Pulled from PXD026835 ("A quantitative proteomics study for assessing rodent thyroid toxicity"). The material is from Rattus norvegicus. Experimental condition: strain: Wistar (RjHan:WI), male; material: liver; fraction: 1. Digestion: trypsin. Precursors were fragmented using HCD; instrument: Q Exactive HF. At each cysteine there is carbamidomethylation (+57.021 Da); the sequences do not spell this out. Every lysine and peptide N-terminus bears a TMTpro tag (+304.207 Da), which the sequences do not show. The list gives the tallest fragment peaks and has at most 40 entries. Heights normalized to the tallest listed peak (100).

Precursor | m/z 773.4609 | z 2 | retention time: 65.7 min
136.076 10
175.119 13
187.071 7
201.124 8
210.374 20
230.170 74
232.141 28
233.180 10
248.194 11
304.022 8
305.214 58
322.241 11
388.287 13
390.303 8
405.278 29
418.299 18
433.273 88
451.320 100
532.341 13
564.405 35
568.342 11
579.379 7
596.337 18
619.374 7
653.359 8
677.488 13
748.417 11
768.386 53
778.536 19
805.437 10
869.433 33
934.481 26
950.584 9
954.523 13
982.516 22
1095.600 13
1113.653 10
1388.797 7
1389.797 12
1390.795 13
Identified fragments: y(1) +K = 451.32, y(2) +L = 564.41, y(3) +L = 677.49, y(4) +T = 778.54, y(6) +GD = 950.58, y(7) +Y = 1113.65, b(1) +Q = 433.27, b(2) +Y = 596.34, b(3) +G = 653.36, b(4) +D = 768.39, b(5) +T = 869.43, b(6) +L = 982.52, b(7) +L = 1095.60, a(1) = 405.28, a(2) = 568.34, a(6) = 954.52, Imm-Y = 136.08, whole tag = 305.21
Rank 1: QYGDTLLK - 0.99
Modifications: only the fixed ones | Monoisotopic mass: 1544.9059 Da | Precursor error: +0.8 ppm | Backbone bonds with an ion: 7 of 7 | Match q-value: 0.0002 | Order taken from the database: none